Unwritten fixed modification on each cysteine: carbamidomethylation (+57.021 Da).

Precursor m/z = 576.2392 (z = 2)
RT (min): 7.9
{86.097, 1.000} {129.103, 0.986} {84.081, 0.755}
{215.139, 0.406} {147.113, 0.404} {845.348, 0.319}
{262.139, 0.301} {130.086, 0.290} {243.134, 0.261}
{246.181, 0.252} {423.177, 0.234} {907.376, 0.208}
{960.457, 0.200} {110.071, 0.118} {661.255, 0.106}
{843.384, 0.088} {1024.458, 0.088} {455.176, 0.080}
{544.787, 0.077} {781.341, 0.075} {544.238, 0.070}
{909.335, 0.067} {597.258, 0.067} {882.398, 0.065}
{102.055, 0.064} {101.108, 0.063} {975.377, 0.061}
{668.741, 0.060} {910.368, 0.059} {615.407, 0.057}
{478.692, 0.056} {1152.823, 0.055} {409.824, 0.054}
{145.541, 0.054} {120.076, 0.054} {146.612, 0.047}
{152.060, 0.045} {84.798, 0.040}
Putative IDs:
* IETM(+15.99)HM(+15.99)DDK, 99%
Calculated monoisotopic mass: 1150.4635 Da; Matched intensity: 76%; Backbone bonds with an ion: 4 of 8; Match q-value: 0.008
Marked peaks:
imm(K-NH3) 84.081
imm(L/I) 86.097
imm(K) 101.108
imm(E) 102.055
imm(H) 110.071
y1-H2O 129.103
y1-NH3 130.086
y1 147.113
a2 215.139
b2 243.134
y2 262.139
y7-CH4SO(2+) 423.177
y7(2+) 455.176
precursor-CH4SO(2+) 544.238
y5-CH4SO 597.258
y5 661.255
y7-CH4SO 845.348

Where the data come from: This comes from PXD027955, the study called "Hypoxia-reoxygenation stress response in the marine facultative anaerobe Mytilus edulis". This sample is of Mytilus edulis origin. Experimental condition: material: digestive gland mitochondria; extract: phosphoprotein enrichment; treatment: normoxic control. Digestion of the proteins employed trypsin. The mass spectrometer used for acquisition was Q Exactive.